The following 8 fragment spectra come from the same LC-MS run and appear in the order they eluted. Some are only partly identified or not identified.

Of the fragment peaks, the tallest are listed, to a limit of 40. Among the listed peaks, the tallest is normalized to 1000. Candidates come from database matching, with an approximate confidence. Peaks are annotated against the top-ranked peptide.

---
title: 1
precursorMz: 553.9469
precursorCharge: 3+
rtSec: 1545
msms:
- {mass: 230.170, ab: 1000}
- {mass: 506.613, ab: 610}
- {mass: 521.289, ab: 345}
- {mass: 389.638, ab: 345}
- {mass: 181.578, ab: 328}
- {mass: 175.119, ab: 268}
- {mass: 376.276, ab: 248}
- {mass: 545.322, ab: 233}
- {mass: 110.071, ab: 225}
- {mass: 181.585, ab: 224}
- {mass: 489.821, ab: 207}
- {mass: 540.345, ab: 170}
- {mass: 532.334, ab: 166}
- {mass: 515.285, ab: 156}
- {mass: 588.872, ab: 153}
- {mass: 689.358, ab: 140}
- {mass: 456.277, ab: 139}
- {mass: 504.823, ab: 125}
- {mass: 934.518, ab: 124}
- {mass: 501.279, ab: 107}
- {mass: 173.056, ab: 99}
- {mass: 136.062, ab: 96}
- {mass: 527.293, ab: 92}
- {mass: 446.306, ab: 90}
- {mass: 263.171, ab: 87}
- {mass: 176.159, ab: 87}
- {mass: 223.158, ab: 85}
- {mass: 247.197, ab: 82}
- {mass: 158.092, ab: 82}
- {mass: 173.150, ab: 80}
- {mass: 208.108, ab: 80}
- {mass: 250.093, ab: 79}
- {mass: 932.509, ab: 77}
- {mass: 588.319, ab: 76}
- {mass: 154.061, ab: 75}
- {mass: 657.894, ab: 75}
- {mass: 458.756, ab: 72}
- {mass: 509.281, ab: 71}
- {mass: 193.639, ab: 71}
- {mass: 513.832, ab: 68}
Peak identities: 158.092 y1-NH3+, 175.119 y1+, 193.639 b1++, 230.170 tag ion, 456.277 b2-NH3+, 458.756 b7++, 509.281 b8++, 521.289 p-H3PO4+++
Putative peptide: (tmt)-RSPSTASTS(ph)TSLR
How sure: 0.35
Other candidates: (tmt)-RSPSTASTST(ph)SLR [0.25]; (tmt)-RSPSTASTSTS(ph)LR [0.25]; (tmt)-RSPSTAST(ph)STSLR [0.05]; something else [0.10]
The site of the modification is ambiguous.

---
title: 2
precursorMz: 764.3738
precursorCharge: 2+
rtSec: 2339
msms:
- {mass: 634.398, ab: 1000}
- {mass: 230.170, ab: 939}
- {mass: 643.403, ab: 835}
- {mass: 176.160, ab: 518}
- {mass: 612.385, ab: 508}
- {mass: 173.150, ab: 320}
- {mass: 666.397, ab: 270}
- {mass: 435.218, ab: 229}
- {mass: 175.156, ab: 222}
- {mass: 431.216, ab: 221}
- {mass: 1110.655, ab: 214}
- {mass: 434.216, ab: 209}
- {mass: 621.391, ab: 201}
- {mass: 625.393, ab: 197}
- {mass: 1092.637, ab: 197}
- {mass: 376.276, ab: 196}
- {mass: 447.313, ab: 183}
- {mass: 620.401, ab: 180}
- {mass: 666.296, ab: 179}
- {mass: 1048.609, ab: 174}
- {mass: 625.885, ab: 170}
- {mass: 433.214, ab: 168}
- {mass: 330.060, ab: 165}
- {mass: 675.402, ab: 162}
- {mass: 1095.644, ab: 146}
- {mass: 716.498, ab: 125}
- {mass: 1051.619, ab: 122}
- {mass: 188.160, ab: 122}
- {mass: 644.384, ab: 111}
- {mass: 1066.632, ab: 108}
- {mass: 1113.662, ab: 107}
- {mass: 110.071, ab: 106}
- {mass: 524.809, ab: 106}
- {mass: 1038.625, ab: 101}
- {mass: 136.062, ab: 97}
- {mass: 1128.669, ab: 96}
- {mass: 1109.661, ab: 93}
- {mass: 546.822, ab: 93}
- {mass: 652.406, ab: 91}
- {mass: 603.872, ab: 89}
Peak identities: 230.170 tag ion, 376.276 y1+, 447.313 y2+, 716.498 y4+
Putative peptide: (tmt)-S(ph)M(ox)TS(ph)LRAK(tmt)
How sure: 0.55
Other candidates: (tmt)-SM(ox)T(ph)S(ph)LRAK(tmt) [0.20]; (tmt)-S(ph)M(ox)T(ph)SLRAK(tmt) [0.10]
The site of the modification is ambiguous.

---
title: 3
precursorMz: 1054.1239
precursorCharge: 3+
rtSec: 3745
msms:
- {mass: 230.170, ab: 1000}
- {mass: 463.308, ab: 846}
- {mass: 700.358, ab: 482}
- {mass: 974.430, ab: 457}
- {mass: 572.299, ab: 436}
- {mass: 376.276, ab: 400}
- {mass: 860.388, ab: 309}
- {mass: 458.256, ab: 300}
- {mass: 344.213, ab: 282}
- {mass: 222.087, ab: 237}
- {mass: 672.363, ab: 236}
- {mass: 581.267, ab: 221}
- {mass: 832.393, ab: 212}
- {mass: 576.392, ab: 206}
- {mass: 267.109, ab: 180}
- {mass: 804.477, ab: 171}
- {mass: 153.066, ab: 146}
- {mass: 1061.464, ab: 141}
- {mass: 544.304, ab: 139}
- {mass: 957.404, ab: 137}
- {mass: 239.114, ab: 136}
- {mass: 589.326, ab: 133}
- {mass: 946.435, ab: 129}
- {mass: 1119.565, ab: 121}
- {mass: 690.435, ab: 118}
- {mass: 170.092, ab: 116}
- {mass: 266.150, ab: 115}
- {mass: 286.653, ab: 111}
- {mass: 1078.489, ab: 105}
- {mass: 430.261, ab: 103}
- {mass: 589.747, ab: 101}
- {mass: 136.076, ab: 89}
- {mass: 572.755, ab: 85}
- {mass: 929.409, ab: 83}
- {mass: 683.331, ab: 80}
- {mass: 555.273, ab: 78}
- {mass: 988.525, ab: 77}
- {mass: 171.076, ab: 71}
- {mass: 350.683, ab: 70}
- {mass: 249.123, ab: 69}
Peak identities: 136.076 imm. Y, 230.170 tag ion, 344.213 b1+, 376.276 y1+, 430.261 a2+, 458.256 b2+, 463.308 y2+, 544.304 a3+, 555.273 b3-NH3+, 572.299 b3+, 576.392 y3+, 672.363 a4+, 683.331 b4-NH3+, 690.435 y4+, 700.358 b4+, 804.477 y5+, 832.393 a5+, 860.388 b5+, 946.435 a6+, 957.404 b6-NH3+, 974.430 b6+, 988.525 y7-H3PO4+, 1061.464 b7+, 1119.565 y8-H3PO4+
Putative peptide: (tmt)-NNNQC(cam)NSM(ox)NITDEYMS(ph)DNNISK(tmt)
How sure: 0.98
Modified residues: a TMT 6/10/11-plex tag on the N-terminus, carbamidomethylation on C5, oxidation on M8, phosphorylation on S16 and a TMT 6/10/11-plex tag on K22; Elemental formula: C117[13C]8H201N34[15N]2O51PS3; Residues the ladder does not order: M8-D17

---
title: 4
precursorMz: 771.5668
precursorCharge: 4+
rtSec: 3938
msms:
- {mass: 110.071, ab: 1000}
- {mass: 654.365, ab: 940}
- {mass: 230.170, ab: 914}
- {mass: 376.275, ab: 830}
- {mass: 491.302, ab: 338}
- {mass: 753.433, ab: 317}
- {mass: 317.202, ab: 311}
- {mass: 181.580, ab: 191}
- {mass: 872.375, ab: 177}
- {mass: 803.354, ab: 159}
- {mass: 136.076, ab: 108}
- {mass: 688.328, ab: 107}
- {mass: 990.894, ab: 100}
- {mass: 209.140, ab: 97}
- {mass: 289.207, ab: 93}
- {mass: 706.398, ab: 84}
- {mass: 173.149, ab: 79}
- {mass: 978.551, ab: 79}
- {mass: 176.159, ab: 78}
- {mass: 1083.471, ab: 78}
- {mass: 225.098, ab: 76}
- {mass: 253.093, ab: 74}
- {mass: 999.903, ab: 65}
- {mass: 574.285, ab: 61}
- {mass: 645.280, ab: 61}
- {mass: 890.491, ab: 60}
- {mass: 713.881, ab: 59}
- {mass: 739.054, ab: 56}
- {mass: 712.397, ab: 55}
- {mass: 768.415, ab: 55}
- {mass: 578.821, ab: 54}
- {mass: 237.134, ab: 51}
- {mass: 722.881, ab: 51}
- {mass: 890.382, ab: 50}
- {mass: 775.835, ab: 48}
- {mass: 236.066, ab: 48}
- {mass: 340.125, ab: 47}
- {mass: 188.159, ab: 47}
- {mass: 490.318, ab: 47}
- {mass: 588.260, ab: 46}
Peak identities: 110.071 imm. H, 136.076 imm. Y, 209.140 int(HV-CO), 225.098 int(DH-CO), 230.170 tag ion, 237.134 int(HV), 253.093 int(DH), 289.207 a1+, 317.202 b1+, 340.125 int(SDH), 376.275 y1+, 491.302 y2+, 574.285 b3+, 654.365 y3+, 688.328 b4+, 753.433 y4+, 803.354 b5+, 872.375 b6-H3PO4+, 890.491 y5+, 1083.471 b8-H3PO4+
Putative peptide: (tmt)-SPC(cam)NDS(ph)PNHS(ph)FNNMSDHVYDK(tmt)
How sure: 0.45
Other candidates: (tmt)-SPC(cam)NDS(ph)PNHSFNNMS(ph)DHVYDK(tmt) [0.35]; (tmt)-SPC(cam)NDSPNHS(ph)FNNMS(ph)DHVYDK(tmt) [0.20]
The site of the modification is ambiguous.

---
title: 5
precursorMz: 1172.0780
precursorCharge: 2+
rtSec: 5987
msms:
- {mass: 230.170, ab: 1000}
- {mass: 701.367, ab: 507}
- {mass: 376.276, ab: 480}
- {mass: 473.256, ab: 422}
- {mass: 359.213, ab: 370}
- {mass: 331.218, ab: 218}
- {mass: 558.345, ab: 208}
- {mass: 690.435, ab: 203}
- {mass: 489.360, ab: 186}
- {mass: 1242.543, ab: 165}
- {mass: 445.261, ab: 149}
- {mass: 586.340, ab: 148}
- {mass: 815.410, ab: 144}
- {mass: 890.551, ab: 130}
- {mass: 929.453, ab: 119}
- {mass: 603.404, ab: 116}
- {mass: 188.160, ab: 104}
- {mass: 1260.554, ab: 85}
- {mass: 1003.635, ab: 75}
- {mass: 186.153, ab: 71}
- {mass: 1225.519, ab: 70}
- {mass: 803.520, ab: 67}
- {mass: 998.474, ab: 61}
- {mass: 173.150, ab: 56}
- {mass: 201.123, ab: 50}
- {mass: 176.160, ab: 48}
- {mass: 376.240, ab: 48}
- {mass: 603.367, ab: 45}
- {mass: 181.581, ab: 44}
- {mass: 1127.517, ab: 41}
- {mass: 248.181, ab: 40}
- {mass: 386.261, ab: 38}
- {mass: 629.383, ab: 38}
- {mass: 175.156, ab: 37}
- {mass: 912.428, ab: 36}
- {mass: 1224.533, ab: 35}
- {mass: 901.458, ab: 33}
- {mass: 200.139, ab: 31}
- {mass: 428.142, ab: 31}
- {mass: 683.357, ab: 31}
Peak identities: 201.123 int(IS), 230.170 tag ion, 331.218 a1+, 359.213 b1+, 376.276 y1+, 445.261 a2+, 473.256 b2+, 489.360 y2+, 558.345 a3+, 586.340 b3+, 603.404 y3+, 683.357 b4-H2O+, 690.435 y4+, 701.367 b4+, 803.520 y5+, 815.410 b5+, 890.551 y6+, 901.458 a6+, 912.428 b6-NH3+, 929.453 b6+, 998.474 b7-H3PO4+, 1003.635 y7+, 1127.517 b8-H3PO4+, 1242.543 b9-H3PO4+
Putative peptide: (tmt)-ENLDNNS(ph)EDISLSNIK(tmt)
How sure: 0.99
Modified residues: a TMT 6/10/11-plex tag on the N-terminus, phosphorylation on S7 and a TMT 6/10/11-plex tag on K16; Elemental formula: C89[13C]8H162N23[15N]2O39P; Residues the ladder does not order: S7-D9

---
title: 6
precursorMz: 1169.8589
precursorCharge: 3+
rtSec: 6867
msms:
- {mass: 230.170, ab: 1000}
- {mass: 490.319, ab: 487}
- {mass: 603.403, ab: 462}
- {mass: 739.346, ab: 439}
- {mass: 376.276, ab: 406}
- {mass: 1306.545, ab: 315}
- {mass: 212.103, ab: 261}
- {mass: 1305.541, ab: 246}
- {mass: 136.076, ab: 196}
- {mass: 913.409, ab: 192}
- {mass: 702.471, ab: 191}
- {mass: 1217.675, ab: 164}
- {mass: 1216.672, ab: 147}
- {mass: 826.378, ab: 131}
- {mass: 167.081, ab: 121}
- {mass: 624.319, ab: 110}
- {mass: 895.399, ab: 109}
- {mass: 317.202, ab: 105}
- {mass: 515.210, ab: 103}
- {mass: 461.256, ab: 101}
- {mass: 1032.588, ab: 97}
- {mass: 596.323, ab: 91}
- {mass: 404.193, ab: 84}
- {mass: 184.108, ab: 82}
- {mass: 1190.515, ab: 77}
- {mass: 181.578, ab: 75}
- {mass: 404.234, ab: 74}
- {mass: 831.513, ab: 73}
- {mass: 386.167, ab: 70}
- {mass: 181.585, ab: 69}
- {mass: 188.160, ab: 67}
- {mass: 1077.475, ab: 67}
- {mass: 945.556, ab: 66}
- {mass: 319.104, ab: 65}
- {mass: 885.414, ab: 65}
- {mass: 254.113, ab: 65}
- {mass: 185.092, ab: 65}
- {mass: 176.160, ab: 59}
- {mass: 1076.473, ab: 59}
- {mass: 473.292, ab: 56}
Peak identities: 136.076 imm. Y, 167.081 int(PS-H2O), 184.108 int(PN-CO), 185.092 int(PS), 212.103 int(PN), 230.170 tag ion, 317.202 b1+, 376.276 y1+, 386.167 int(NPSS), 404.234 b2+, 461.256 b3+, 473.292 y2-NH3+, 490.319 y2+, 515.210 int(PSSNE), 596.323 a4+, 603.403 y3+, 624.319 b4+, 702.471 y4+, 739.346 b5+, 826.378 b6+, 831.513 y5+, 885.414 a7+, 895.399 b7-H2O+, 913.409 b7+, 945.556 y6+, 1032.588 y7+, 1076.473 b8+, 1077.475 b8+ iso1, 1190.515 b9+, 1216.672 y9+, 1217.675 y9+ iso1, 1305.541 b10+, 1306.545 b10+ iso1
Putative peptide: (tmt)-SSGYDSSYNDLQS(ph)SS(ph)LPNPSSNEVLNK(tmt)
How sure: 0.35
Other candidates: (tmt)-SSGYDSSYNDLQSS(ph)S(ph)LPNPSSNEVLNK(tmt) [0.30]; (tmt)-SSGYDSSYNDLQS(ph)S(ph)SLPNPSSNEVLNK(tmt) [0.30]
The site of the modification is ambiguous.

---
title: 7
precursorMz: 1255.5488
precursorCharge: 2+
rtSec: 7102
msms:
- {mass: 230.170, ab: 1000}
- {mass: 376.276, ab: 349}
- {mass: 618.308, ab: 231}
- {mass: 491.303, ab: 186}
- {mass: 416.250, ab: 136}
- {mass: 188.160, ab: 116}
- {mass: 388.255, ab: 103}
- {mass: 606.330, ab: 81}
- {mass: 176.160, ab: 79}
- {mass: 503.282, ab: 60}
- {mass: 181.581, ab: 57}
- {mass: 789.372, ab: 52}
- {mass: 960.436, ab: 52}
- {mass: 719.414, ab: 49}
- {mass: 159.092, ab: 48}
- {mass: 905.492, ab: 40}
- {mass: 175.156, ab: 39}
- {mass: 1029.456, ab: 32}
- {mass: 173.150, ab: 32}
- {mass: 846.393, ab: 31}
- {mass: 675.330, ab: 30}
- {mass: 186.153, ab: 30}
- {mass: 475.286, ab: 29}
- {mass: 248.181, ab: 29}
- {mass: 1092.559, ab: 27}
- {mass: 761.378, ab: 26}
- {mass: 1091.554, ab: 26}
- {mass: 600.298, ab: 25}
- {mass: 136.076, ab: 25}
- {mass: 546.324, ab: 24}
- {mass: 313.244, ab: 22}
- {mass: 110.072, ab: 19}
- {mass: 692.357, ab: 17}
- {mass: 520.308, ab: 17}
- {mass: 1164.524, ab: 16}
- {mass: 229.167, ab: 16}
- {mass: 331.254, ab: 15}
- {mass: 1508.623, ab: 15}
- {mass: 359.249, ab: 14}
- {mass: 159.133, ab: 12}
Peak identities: 136.076 imm. Y, 159.092 imm. W, 230.170 tag ion, 359.249 y1-NH3+, 376.276 y1+, 388.255 a1+, 416.250 b1+, 475.286 a2+, 491.303 y2+, 503.282 b2+, 600.298 b3-H2O+, 606.330 y3+, 618.308 b3+, 675.330 b4+, 719.414 y4+, 761.378 a5+, 789.372 b5+, 846.393 b6+, 905.492 y5+, 960.436 b7+, 1029.456 b8-H3PO4+, 1091.554 y7+, 1092.559 y7+ iso1
Putative peptide: (tmt)-WSDGNGNS(ph)YEGEWLDDK(tmt)
How sure: 0.70
Other candidates: (tmt)-WSDGNGNSY(ph)EGEWLDDK(tmt) [0.30]
The site of the modification is ambiguous.

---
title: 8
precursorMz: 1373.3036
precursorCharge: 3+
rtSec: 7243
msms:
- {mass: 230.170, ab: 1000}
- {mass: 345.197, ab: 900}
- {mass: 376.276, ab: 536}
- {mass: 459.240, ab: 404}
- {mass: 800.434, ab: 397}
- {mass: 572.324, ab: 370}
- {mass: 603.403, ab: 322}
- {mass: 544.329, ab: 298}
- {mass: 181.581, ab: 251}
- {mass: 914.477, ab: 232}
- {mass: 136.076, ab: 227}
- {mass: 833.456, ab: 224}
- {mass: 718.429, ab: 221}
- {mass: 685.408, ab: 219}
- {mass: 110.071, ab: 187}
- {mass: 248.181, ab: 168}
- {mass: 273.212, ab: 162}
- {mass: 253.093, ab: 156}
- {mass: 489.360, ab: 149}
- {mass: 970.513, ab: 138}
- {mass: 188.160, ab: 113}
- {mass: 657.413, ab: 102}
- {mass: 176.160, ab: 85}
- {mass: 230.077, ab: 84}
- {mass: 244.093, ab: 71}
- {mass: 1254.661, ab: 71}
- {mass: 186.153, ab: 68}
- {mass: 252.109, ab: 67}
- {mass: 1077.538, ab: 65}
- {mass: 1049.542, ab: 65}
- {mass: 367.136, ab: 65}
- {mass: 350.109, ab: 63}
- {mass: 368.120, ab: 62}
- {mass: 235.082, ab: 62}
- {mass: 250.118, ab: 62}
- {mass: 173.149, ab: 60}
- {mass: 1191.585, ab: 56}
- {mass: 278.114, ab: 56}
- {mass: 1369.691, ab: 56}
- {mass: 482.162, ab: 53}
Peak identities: 110.071 imm. H, 136.076 imm. Y, 230.170 tag ion, 367.136 int(NHD), 368.120 int(HDD), 376.276 y1+, 482.162 int(NHDD), 489.360 y2+, 603.403 y3+, 718.429 y4+, 833.456 y5+, 970.513 y6+, 1254.661 y9+, 1369.691 y10+
Putative peptide: (tmt)-NNIIDNY(ph)NNYDDINSSNEITIDGLNHDDNIK(tmt)
How sure: 0.45
Other candidates: (tmt)-NNIIDNYNNYDDINS(ph)SNEITIDGLNHDDNIK(tmt) [0.15]; (tmt)-NNIIDNYNNYDDINSS(ph)NEITIDGLNHDDNIK(tmt) [0.15]; (tmt)-NNIIDNYNNYDDINSSNEIT(ph)IDGLNHDDNIK(tmt) [0.10]; something else [0.15]
The site of the modification is ambiguous.

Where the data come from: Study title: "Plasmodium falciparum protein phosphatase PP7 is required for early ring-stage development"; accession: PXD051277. The sample was prepared from Plasmodium falciparum 3D7. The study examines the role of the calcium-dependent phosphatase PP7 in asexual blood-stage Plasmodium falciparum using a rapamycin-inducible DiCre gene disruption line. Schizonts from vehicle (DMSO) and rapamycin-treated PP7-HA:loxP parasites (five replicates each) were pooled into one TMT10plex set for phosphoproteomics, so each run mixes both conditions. Sample conditions: strain: 3D7 DiCre PP7-HA:loxP; material: schizonts (saponin-lysed parasite pellet); medium: RPMI 1640 with Albumax II in human erythrocytes; extract: SMOAC phosphopeptide enrichment, basic reversed-phase fractionation; tmt channels: vehicle (DMSO) vs rapamycin-induced PP7 disruption, 5 each; fraction: fraction 4. Proteolysis was carried out with trypsin. Which instrument and fragmentation? Orbitrap Eclipse and HCD.